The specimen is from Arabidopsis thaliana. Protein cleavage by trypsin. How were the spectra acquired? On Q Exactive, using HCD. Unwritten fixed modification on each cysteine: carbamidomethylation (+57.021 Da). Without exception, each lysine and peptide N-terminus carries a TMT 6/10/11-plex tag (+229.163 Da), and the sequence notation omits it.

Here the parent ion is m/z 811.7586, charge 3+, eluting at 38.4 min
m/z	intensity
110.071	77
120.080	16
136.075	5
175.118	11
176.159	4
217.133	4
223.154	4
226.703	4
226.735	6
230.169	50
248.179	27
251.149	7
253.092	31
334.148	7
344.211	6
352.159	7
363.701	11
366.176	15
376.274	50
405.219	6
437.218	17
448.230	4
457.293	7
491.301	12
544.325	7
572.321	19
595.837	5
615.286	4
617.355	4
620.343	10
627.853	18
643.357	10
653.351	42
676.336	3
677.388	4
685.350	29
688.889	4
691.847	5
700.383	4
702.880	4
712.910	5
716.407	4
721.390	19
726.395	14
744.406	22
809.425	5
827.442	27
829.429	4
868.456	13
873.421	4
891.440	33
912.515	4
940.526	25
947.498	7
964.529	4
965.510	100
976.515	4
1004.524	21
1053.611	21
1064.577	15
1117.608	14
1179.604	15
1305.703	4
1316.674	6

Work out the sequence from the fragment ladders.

The precursor sits at m/z 811.7586 with charge 3+, so the neutral mass is 2432.254 Da.

y series from the C-terminal end, starting value H2O + H+ (19.018):
y1 376.274: +357.256 = K(+229.16)
y2 491.301: +115.027 = D
y3 620.343: +129.042 = E
y4 721.390: +101.047 = T
y5 868.456: +147.066 = F
y6 965.510: +97.054 = P
y7 1064.577: +99.067 = V
y8 1179.604: +115.027 = D
y9 1316.674: +137.070 = H
Delta mass, final y ion to intact peptide (MH+): 1116.59 = an unresolved gap

b-ion ladder, read starting at the N-terminus, from a single proton (1.007):
b1 344.211: +343.204 = N with the terminal +229.16
b2 457.293: +113.082 = L/I
b3 572.321: +115.028 = D
b4 643.357: +71.036 = A
b5 744.406: +101.049 = T
b6 891.440: +147.034 = M(+15.99)
b7 1004.524: +113.084 = L/I
b8 1117.608: +113.084 = L/I

For the matched peptide, NIDATM(ox)ILHDVPFTEDK, the calculated mass is 2432.266 Da. Telling L from I takes more than these masses.

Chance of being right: 99%
Ions assigned: 110.07: H immonium, 120.08: F immonium, 223.15: int. LH-CO, 230.17: tag ion, 251.15: int. LH, 253.09: int. HD, 344.21: b1, 352.16: int. HDV, 366.18: int. LHD, 376.27: y1, 457.29: b2, 491.30: y2, 544.33: a3, 572.32: b3, 620.34: y3, 643.36: b4, 685.35: b10++, 716.41: a5, 721.39: y4, 726.40: b5-H2O, 744.41: b5, 827.44: b6-CH4SO, 868.46: y5, 873.42: b6-H2O, 891.44: b6, 940.53: b7-CH4SO, 947.50: y6-H2O, 965.51: y6, 1004.52: b7, 1053.61: b8-CH4SO, 1064.58: y7, 1117.61: b8, 1179.60: y8, 1305.70: b10-CH4SO, 1316.67: y9